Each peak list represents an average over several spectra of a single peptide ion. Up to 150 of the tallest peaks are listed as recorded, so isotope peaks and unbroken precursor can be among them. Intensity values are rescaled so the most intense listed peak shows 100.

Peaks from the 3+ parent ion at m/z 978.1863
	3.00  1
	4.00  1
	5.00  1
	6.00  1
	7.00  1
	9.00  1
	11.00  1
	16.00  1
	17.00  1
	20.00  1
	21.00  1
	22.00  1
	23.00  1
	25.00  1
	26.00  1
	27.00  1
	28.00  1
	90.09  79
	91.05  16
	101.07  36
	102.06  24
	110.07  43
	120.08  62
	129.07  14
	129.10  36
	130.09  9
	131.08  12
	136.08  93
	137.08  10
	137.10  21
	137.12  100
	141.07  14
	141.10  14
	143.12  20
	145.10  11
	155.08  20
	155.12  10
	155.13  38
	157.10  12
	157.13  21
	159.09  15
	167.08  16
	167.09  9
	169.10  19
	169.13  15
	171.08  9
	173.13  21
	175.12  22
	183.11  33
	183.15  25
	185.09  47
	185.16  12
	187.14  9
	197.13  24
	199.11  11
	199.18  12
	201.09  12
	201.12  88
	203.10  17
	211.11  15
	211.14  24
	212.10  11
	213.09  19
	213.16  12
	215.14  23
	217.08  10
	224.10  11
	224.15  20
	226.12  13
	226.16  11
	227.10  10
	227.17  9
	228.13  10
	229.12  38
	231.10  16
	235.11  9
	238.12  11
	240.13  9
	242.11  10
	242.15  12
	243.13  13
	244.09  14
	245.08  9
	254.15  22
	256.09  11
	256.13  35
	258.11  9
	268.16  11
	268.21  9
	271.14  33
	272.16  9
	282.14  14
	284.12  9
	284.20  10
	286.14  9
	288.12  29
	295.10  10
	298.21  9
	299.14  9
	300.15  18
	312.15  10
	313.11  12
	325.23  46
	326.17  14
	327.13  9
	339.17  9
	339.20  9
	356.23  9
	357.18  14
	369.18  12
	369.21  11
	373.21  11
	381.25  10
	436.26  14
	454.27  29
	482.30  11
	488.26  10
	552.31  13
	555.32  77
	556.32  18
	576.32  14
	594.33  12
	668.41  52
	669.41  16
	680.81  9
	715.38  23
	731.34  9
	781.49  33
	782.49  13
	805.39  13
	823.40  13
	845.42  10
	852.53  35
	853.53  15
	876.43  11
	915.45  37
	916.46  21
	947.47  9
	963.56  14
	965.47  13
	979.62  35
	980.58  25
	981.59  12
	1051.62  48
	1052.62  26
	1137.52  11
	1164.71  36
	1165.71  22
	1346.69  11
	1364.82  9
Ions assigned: y1 +K(+8) at 155.13, y2 +L at 268.21, y3 +G at 325.23, y4 +E at 454.27, y5 +T at 555.32, y6 +I at 668.41, y7 +I at 781.49, y8 +A at 852.53, y9 +Q at 980.58, y10 +A at 1051.62, y11 +L at 1164.71, y13 +TV at 1364.82, b2 +EV at 229.12, b3 +A at 300.15, b6 +SK(+8)A at 594.33, b8 +ND at 823.40, b10 +AA at 965.47, b12 +GD at 1137.52, y1-H2O at 137.12, y4-H2O at 436.26, y9-NH3 at 963.56, b2-H2O at 211.11, b3-H2O at 282.14, b4-H2O at 369.18, b6-H2O at 576.32, b8-H2O at 805.39, b9-H2O at 876.43, b10-H2O at 947.47, a1 at 102.06, a2 at 201.12, a3 at 272.16, internal AGD at 244.09, internal DAA at 258.11, internal AQA at 271.14, internal VLA at 284.20, internal TEG at 288.12, internal AII at 298.21, internal TATV at 373.21, Imm-Q at 101.07, y5 isotope at 556.32, y6 isotope at 669.41, y7 isotope at 782.49, y8 isotope at 853.53, y9 isotope at 981.59, y10 isotope at 1052.62, y11 isotope at 1165.71
Ranking:
- EVASK(+8)ANDAAGDGTTTATVLAQAIITEGLK(+8) (high)
Mods: a heavy SILAC label on K5 and a heavy SILAC label on K30 | Chemical formula: C111[13C]12H210N30[15N]4O47 | Matched intensity: 43% | Protein's organism: Escherichia coli | Order taken from the database: E1-V2, S4-A6, N7-D8, G11-D12, G13-A17, T18-V19

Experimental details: Biological source: Escherichia coli. Fragmentation by HCD.